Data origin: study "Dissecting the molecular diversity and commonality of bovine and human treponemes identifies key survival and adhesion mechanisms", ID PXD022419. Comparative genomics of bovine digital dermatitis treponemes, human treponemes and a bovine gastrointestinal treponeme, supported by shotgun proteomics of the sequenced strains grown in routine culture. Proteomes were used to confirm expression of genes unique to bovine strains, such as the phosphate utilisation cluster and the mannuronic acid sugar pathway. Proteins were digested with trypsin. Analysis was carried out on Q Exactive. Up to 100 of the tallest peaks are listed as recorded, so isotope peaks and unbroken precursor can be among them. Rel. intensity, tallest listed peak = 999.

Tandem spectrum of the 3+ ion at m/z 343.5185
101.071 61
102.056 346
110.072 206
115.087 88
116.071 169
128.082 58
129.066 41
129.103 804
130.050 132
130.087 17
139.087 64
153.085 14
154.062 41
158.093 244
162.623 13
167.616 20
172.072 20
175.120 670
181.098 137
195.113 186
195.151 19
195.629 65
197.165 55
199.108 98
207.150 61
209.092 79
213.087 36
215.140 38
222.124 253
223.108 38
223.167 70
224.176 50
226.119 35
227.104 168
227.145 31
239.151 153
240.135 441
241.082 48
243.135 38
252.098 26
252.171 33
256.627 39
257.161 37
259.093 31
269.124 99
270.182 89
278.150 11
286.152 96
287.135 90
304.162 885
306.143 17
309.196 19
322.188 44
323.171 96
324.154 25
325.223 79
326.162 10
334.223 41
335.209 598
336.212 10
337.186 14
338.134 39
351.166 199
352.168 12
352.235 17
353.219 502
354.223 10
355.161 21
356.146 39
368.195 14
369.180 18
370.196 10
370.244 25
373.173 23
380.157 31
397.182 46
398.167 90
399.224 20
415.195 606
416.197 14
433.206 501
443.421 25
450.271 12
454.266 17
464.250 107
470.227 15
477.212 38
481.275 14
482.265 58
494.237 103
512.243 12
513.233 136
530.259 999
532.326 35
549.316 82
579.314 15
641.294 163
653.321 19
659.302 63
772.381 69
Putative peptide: QKLEPEER (confident)
Formula: C43H73N13O16
Calculated mass: 1027.5298 Da
Precursor error: +3.7 ppm
Bond coverage: 6 of 7
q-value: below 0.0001
Source protein: Serine--tRNA ligase (serS, A0A0B7GRK3)
Residues: 64-71
Neutral mass: 1027.534 Da
Peak identities: 175.12 = y1, 304.16 = y2, 433.21 = y3, 530.26 = y4, 659.30 = y5, 772.38 = y6, 257.16 = b2, 370.24 = b3, 158.09 = y1-NH3, 286.15 = y2-H2O, 287.14 = y2-NH3, 415.20 = y3-H2O, 512.24 = y4-H2O, 513.23 = y4-NH3, 256.63 = y4-H2O 2+, 641.29 = y5-H2O, 239.15 = b2-H2O, 240.14 = b2-NH3, 352.24 = b3-H2O, 353.22 = b3-NH3, 481.28 = b4-H2O, 482.27 = b4-NH3, 579.31 = b5-NH3, 101.07 = a1, 199.11 = int(EP-CO), 209.09 = int(EP-H2O), 215.14 = int(LE-CO), 227.10 = int(EP), 241.08 = int(EE-H2O), 243.14 = int(LE), 259.09 = int(EE), 338.13 = int(EPE-H2O), 356.15 = int(EPE), 102.06 = E immonium, 354.22 = b3-NH3 iso1, 416.20 = y3-H2O iso1